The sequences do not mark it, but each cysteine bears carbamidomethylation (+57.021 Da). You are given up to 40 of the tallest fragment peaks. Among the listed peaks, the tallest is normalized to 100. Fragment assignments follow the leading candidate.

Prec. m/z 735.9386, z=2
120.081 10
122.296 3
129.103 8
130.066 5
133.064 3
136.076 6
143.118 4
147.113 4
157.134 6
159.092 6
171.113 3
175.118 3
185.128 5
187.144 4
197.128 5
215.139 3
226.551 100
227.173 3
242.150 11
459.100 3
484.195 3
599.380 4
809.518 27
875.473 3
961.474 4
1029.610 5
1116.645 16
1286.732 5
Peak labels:
  175.12 y1
  599.38 y5
  809.52 y7
  1029.61 y9
  1116.65 y10
  1286.73 y12
  185.13 b2
  242.15 b3
  157.13 a2
  136.08 imm Y
Hits:
  AIGISGYPLPTLLR	confident
PTMs: none; Chemical formula: C69H115N17O18; Calculated mass: 1469.8606 Da; Precursor mass error: +1.4 ppm; Backbone bonds with an ion: 7 of 13

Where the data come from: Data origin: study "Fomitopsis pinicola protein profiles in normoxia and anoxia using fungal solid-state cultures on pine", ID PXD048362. The sample material stems from Fomitopsis pinicola. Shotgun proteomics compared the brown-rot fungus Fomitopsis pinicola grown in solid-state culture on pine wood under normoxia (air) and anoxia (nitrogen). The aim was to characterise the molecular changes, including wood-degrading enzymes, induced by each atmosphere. The proteins underwent trypsin digestion. Mass spectrometer: Orbitrap Exploris 480.